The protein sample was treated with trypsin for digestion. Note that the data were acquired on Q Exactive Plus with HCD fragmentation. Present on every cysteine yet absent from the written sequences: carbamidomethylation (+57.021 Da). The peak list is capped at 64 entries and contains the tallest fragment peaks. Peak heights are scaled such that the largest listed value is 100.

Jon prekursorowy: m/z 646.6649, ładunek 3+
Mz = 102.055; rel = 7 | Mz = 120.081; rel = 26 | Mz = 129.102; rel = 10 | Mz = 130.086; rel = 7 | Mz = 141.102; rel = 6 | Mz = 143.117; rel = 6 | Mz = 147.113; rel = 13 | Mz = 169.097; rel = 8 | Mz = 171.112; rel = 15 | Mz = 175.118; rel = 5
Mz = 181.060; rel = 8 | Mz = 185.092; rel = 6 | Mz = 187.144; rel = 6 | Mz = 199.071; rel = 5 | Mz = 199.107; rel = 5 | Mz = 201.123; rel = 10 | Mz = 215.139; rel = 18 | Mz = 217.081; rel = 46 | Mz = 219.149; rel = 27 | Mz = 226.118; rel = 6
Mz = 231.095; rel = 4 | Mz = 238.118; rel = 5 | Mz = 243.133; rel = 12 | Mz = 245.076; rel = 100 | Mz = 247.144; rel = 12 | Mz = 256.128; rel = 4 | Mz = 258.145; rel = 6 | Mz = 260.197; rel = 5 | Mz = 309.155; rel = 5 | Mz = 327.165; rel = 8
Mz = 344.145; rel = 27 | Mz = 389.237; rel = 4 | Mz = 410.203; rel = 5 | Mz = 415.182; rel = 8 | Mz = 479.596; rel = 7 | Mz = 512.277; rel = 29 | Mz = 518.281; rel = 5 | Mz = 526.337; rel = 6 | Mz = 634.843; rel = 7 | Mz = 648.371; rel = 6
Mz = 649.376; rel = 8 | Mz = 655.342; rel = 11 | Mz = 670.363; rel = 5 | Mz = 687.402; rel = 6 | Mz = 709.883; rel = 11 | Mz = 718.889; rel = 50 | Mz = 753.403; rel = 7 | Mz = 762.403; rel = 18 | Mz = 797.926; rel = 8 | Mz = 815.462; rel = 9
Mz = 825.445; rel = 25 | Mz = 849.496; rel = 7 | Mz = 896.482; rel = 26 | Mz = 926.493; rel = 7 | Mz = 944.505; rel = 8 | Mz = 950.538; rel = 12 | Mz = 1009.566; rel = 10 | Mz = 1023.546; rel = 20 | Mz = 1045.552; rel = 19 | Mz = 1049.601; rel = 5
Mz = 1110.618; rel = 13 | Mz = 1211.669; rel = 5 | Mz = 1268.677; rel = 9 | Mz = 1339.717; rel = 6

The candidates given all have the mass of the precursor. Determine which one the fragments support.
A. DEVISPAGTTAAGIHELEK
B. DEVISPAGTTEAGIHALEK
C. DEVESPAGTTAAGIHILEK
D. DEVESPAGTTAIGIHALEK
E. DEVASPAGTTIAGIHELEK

E

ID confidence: very high
Annotated peaks:
* 102.055 = Imm-E
* 129.102 = y1-H2O+
* 130.086 = y1-NH3+
* 141.102 = int. PA-CO
* 143.117 = int. VA-CO
* 147.113 = y1+
* 169.097 = int. PA
* 171.112 = int. VA
* 185.092 = int. SP
* 187.144 = int. TI-CO
* 215.139 = int. TI
* 217.081 = a2+
* 226.118 = int. PAG
* 238.118 = int. ASP-H2O
* 243.133 = int. EL
* 245.076 = b2+
* 256.128 = int. ASP
* 258.145 = y2-H2O+
* 327.165 = int. ASPA
* 344.145 = b3+
* 389.237 = y3+
* 415.182 = b4+
* 518.281 = y4+
* 634.843 = y12++
* 655.342 = y5+
* 670.363 = y13++
* 709.883 = y14-H2O++
* 718.889 = y14++
* 753.403 = y15-H2O++
* 762.403 = y15++
* 797.926 = y16++
* 825.445 = y7+
* 896.482 = y8+
* 1009.566 = y9+
* 1110.618 = y10+
* 1211.669 = y11+
* 1268.677 = y12+
* 1339.717 = y13+
Probably co-isolated: VFTEQAENLLK (2+), giving b2+ 247.144, y2+ 260.197, y6+ 687.402, y7+ 815.462, y8+ 944.505, y9+ 1045.552